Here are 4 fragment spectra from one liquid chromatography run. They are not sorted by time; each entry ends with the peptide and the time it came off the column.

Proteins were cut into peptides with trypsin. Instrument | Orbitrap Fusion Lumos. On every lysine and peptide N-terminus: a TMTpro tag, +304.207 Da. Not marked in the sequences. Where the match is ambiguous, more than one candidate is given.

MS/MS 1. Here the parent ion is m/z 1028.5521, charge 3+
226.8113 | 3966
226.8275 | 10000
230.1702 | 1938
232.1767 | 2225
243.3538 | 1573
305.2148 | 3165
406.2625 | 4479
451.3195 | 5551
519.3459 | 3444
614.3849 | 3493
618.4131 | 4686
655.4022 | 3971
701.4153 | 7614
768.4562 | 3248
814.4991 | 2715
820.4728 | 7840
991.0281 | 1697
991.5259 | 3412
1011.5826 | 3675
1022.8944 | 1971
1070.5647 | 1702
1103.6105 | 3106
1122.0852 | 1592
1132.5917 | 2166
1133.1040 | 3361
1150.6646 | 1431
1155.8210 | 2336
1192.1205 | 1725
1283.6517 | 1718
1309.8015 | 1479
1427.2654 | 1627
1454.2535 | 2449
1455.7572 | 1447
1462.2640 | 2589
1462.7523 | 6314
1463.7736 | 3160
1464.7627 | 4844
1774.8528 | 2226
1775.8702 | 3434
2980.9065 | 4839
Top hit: TIVSDGKPQ(deam)TDNDTGMISYK
Confidence in the match: 85%
Not ruled out: TIVSDGKPQTDN(deam)DTGMISYK (15%)
Positional isomers that this scan does not fully resolve.
Fragment ions (best match): tag ion 305.2148; b1+ 406.2625; y1+ 451.3195; b2+ 519.3459; y2+ 614.3849; b3+ 618.4131; b7++ 655.4022; y3+ 701.4153; b9++ 768.4562; y4+ 814.4991; b5+ 820.4728; b13++ 991.0281; b13++ isotope 991.5259; y7+ 1103.6105; y15++ 1132.5917; b17++ 1192.1205; b7+ 1309.8015; y13+ 1774.8528; y13+ isotope 1775.8702
Retention time: 64.2 min

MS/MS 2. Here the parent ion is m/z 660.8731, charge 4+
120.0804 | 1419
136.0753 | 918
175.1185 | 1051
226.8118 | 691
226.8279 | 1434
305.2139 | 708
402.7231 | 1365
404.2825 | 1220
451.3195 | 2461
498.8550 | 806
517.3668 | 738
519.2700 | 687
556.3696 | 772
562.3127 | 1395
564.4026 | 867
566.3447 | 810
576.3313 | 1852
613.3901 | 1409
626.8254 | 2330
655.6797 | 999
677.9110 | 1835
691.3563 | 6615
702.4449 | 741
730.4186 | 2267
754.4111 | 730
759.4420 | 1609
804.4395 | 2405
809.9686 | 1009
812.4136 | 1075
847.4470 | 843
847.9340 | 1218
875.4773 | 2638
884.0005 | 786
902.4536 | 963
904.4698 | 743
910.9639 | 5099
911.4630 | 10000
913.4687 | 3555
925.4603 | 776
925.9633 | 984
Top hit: EGAELAFTYQ(deam)NDKLK
Confidence in the match: 90%
Not ruled out: EGAELAFTYQN(deam)DKLK (10%)
Positional isomers that this scan does not fully resolve.
Fragment ions (best match): immonium F 120.0804; immonium Y 136.0753; tag ion 305.2139; y1+ 451.3195; y3++ 498.8550; y4++ 556.3696; b3+ 562.3127; y2+ 564.4026; y5++ 613.3901; y6++ 677.9110; b4+ 691.3563; y7++ 759.4420; b5+ 804.4395; y8++ 809.9686; b6+ 875.4773
Retention time: 72.7 min

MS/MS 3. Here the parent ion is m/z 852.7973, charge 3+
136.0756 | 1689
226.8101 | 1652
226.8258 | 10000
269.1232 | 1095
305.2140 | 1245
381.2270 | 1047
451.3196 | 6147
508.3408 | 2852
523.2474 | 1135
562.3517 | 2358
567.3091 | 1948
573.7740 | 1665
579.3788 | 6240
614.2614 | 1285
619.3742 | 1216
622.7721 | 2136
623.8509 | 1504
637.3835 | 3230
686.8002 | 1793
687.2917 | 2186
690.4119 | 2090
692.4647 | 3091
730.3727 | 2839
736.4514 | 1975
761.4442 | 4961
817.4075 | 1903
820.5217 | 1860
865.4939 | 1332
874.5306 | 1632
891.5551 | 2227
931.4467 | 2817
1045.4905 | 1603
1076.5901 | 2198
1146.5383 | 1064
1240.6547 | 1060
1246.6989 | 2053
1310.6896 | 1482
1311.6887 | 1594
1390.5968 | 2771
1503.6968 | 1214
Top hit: LNSAAISDYAPNGLQ(deam)VEGK
Confidence in the match: 85%
Not ruled out: LNSAAISDYAPN(deam)GLQVEGK (15%)
Positional isomers that this scan does not fully resolve.
Fragment ions (best match): immonium Y 136.0756; internal PNG 269.1232; tag ion 305.2140; y1+ 451.3196; y2+ 508.3408; b3+ 619.3742; y9++ 623.8509; y3+ 637.3835; b4+ 690.4119; y4+ 736.4514; b5+ 761.4442; y5+ 865.4939; b6+ 874.5306; b8+ 1076.5901; y9+ 1246.6989; b10+ 1310.6896; b10+ isotope 1311.6887
Retention time: 74.8 min

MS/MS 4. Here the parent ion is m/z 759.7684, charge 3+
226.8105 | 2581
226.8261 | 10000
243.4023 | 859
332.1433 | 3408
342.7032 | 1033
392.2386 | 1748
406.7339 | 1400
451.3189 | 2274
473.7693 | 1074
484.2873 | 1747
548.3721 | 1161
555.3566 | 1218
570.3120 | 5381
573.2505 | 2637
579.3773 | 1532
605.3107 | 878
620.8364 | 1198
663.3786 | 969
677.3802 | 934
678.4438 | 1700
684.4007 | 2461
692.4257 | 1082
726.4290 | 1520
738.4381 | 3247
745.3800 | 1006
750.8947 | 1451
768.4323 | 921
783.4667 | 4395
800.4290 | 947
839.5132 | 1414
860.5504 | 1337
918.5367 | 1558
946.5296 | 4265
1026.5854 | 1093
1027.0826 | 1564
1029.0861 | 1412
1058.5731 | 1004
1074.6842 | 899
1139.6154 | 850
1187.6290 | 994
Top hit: KDDGN(deam)TIM(ox)VVQK
Confidence in the match: 98%
Not ruled out: -
Fragment ions: y1+ 451.3189; b3++ 484.2873; b5++ 570.3120; y2+ 579.3773; b6++ 620.8364; b7++ 677.3802; y3+ 678.4438; parent-CH4SO+++ 738.4381; b8++ 750.8947; b9++ 800.4290; y5-CH4SO+ 860.5504; y7-CH4SO+ 1074.6842; b5+ 1139.6154
Retention time: 53.8 min